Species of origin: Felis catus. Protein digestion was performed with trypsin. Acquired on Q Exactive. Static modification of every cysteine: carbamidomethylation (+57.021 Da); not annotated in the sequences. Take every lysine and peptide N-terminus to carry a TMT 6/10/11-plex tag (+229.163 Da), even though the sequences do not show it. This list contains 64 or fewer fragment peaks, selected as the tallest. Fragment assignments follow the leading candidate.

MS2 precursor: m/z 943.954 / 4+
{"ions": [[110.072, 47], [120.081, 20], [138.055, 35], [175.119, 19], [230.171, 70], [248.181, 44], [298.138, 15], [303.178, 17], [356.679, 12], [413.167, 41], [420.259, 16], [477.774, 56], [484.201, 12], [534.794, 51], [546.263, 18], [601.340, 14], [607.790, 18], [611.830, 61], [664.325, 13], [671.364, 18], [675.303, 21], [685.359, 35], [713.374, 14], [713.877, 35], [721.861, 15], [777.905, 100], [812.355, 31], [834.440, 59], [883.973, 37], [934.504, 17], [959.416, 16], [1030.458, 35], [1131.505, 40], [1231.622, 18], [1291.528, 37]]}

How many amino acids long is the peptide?
Number of residues: 29.

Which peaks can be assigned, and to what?
y1 +R = 175.119; y2 +Q = 303.178; y4 +NE = 546.263; y5 +E = 675.303; y6 +H = 812.355; y7 +F = 959.416; y8 +A = 1030.458; y9 +T = 1131.505; y10 +C = 1291.528; b3 2+ +HKD = 420.259; b4 2+ +D = 477.774; b5 2+ +N = 534.794; b7 2+ +PG = 611.830; b8 2+ +F = 685.359; b9 2+ +G = 713.877; b10 2+ +Q = 777.905; b11 2+ +L = 834.440; b12 2+ +V = 883.973; b13 2+ +T = 934.504; int. PEA = 298.138; int. PEAD = 413.167; int. PEADA = 484.201; imm(H) = 110.072; imm(F) = 120.081; cleaved tag = 230.171

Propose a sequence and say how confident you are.
  HKDDNPGFGQLVTPEADAMCTAFHENEQR, probability 0.99

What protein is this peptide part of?
Albumin (ALB, P49064), residues 129 to 157.